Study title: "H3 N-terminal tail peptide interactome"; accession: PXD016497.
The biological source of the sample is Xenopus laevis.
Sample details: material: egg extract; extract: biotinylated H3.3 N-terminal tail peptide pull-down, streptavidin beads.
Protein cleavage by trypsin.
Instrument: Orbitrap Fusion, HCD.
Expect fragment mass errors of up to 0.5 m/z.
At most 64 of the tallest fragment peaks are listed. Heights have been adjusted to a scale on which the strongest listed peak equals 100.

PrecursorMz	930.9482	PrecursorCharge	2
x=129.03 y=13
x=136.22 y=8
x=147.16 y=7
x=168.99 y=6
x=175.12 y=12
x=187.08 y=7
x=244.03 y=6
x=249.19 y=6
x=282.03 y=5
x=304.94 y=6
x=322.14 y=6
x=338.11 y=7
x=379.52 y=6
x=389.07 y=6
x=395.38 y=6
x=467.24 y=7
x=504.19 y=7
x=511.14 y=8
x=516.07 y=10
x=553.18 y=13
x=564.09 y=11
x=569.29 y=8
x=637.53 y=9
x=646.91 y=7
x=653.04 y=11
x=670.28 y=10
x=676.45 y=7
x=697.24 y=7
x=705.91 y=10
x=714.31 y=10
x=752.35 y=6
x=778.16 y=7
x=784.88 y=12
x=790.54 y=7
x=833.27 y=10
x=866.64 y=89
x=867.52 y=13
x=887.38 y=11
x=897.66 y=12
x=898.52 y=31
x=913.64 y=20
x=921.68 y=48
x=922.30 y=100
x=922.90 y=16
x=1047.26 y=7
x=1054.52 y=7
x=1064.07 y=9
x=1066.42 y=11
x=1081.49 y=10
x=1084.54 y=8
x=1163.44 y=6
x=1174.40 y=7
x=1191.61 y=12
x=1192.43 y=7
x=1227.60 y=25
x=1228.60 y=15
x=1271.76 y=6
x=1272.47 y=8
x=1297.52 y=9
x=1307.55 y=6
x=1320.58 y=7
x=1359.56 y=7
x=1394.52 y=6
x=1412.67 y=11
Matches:
#1 EYRDLTTAAAVTQCYR (high)
Matched intensity: 40%
Backbone bonds with an ion: 9 of 15
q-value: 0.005
Measured neutral mass: 1859.882 Da
Order taken from the database: L5-A9, A10-V11, Q13-C14
Interpreted peaks:
  175.12 y1
  338.11 y2
  511.14 b9(2+)
  564.09 b4
  569.29 y4
  646.91 b12(2+)
  670.28 y5
  752.35 y6-17
  784.88 y14(2+)
  866.64 y15(2+)
  922.30 prec-18(2+)
  1066.42 y10-17
  1191.61 b11
  1192.43 b11 M+1
  1297.52 y12
  1412.67 y13